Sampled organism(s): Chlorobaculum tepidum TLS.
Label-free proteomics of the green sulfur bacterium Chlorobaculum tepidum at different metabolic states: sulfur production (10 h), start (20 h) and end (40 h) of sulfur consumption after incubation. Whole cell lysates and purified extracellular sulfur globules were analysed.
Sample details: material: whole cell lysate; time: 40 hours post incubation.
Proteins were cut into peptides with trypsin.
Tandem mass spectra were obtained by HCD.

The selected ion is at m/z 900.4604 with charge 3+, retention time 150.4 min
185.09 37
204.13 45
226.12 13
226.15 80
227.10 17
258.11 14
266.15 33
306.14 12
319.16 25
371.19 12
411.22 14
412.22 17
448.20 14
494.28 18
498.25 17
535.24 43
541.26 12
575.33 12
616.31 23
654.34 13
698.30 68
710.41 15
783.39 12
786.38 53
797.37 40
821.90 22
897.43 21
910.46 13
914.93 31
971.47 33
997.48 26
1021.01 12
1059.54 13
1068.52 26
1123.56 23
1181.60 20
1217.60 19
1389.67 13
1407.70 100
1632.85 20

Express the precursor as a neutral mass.
Neutral mass = 3 × (m/z − 1.00728) = 2698.359 Da.

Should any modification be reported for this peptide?
The answer is no.

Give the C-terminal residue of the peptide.
Lysine (K)

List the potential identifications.
GLPSVQELENPKPELASLVYSEDGK - 99%

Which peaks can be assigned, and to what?
- int. PS, 185.09
- y2, 204.13
- int. PK, 226.15
- int. PE, 227.10
- int. QE, 258.11
- y3, 319.16
- int. QEL, 371.19
- int. PELA, 411.22
- int. PSVQ, 412.22
- y4, 448.20
- int. PELAS, 498.25
- y5, 535.24
- int. PSVQE, 541.26
- int. PSVQEL, 654.34
- y6, 698.30
- y7, 797.37
- y8, 910.46
- y9, 997.48
- y19 2+, 1059.54
- y10, 1068.52
- y20 2+, 1123.56
- y11, 1181.60
- y13, 1407.70
- y15, 1632.85

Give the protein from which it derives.
Penicillin-binding protein 1 (ponA, Q8KFZ4), residues 31 to 55.

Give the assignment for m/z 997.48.
m/z 997.48 is due to y9, that is, the last 9 residues (SLVYSEDGK), charge 1+.